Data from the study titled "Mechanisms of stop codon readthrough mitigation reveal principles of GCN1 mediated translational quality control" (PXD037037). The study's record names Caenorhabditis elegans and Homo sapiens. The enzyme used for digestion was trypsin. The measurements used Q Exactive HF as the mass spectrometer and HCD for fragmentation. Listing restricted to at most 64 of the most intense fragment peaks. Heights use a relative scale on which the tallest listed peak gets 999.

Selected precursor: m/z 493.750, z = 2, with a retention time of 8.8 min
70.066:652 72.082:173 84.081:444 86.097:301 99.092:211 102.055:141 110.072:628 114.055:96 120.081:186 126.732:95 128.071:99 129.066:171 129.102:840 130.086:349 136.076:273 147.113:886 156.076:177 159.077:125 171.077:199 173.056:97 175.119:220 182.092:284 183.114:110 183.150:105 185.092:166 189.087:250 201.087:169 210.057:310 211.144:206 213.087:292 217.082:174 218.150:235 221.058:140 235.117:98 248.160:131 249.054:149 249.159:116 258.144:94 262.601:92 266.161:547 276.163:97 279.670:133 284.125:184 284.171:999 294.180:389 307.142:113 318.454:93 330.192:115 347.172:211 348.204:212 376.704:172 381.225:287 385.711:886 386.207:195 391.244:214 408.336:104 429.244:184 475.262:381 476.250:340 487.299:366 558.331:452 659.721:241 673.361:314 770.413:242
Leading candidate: TDPDAPSRK
Posterior probability: 98%
Other possibilities: none in contention
Theoretical neutral mass: 985.4829 Da | Cleavages seen: 5 of 8 | Observed mass: 985.485 Da
Fragment annotation: y1 (147.113); y4 (487.299); y5 (558.331); y5++ (279.670); y6 (673.361); y7 (770.413); y7++ (385.711); b2 (217.082); y1-H2O (129.102); y1-NH3 (130.086); y7-H2O++ (376.704); a2 (189.087); PDA internal (284.125); P immonium (70.066); K-NH3 immonium (84.081)